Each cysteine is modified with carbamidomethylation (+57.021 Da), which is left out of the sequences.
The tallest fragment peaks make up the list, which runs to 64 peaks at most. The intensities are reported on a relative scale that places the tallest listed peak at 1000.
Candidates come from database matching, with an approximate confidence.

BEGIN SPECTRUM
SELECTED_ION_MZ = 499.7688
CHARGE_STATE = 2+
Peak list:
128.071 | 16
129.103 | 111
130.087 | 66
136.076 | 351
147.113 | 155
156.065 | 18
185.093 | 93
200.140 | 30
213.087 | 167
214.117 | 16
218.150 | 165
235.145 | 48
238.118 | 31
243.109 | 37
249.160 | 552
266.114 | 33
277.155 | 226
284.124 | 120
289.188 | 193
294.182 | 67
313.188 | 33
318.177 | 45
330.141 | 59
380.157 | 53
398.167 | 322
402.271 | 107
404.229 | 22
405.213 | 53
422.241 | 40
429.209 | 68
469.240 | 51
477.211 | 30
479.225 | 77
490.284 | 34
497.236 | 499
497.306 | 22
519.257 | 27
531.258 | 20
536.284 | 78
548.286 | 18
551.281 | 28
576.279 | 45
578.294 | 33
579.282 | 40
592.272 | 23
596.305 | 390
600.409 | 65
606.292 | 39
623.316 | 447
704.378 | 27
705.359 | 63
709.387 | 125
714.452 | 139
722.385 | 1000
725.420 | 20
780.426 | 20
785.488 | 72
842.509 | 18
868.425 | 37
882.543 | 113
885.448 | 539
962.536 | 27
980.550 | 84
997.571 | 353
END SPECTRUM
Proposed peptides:
1. IYVSNQFK [very high]
Modifications: none
Theoretical neutral mass: 997.5233 Da
Intensity explained: 52%
From protein: Antichymotrypsin-1-like isoform X6 (LOC113502733, A0A7E5WHV3)
Location: 119-126
Neutral mass: 997.523 Da
Residues whose order the peaks leave open: none
Peak identities:
722.385,y6
249.160,a2
885.448,y7
623.316,y5
136.076,immonium Y
277.155,b2
147.113,y1
129.103,y1-H2O
536.284,y4
429.209,internal VSNQ
294.182,y2
130.087,y1-NH3
705.359,b6
330.141,internal SNQ
405.213,y3-NH3
422.241,y3
606.292,y5-NH3
243.109,internal NQ
868.425,y7-NH3
477.211,internal SNQF
704.378,y6-H2O
519.257,y4-NH3
404.229,y3-H2O

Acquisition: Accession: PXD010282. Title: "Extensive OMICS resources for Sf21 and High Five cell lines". The study covers Spodoptera frugiperda and Trichoplusia ni. Recorded for this sample: strain: High Five; material: cells; extract: tryptic peptides, high pH reversed-phase prefractionated; method: MaxQuant Andromeda peak list, HCD FTMS. Cleavage enzyme: trypsin. Fragment m/z values are singly charged equivalents where a charge could be assigned, and as recorded otherwise.